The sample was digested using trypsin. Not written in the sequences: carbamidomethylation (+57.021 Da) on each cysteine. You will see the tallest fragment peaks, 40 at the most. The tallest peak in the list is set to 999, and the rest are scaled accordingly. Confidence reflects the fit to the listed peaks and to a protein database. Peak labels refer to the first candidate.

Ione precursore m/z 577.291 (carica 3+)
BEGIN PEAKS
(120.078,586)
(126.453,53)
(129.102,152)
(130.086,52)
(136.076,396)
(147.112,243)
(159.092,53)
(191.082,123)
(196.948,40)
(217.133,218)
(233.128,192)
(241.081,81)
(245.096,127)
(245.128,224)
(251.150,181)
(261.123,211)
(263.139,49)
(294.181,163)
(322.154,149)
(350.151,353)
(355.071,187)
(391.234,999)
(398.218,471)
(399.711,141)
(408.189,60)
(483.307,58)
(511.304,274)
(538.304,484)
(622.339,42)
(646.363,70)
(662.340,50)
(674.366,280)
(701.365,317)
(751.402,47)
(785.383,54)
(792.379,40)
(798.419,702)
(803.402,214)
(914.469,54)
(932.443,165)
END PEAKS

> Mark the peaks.
y1 +K 147.112; y2 +F 294.181; y3 +P 391.234; y4 +F 538.304; y5 +Y 701.365; y6 +P 798.419; y6^2+ 399.711; b3 +FLH 398.218; b4 +L 511.304; b5 +Y 674.366; b6 +E 803.402; b7 +E 932.443; b12^2+ 792.379; y1-H2O 129.102; y1-NH3 130.086; a4 483.307; int FP-CO 217.133; int PY-CO 233.128; int FP 245.128; int LH 251.150; int PY 261.123; int PYF 408.189; imm(F) 120.078; imm(Y) 136.076

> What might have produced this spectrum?
FLHLYEEPYFPFK
Match probability: 99%
Other contenders: nothing close

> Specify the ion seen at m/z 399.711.
m/z 399.711 corresponds to y6^2+, i.e. the last 6 residues (PYFPFK), charge 2+.

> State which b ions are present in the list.
b3, b4, b5, b6, b7 and b12.

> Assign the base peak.
The peak at m/z 391.234 is y3: the last 3 residues (PFK), charge 1+.

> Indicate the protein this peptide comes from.
Prenylcysteine lyase domain-containing protein (SMACR_06050, A0A8S8ZK22), residues 185 to 197.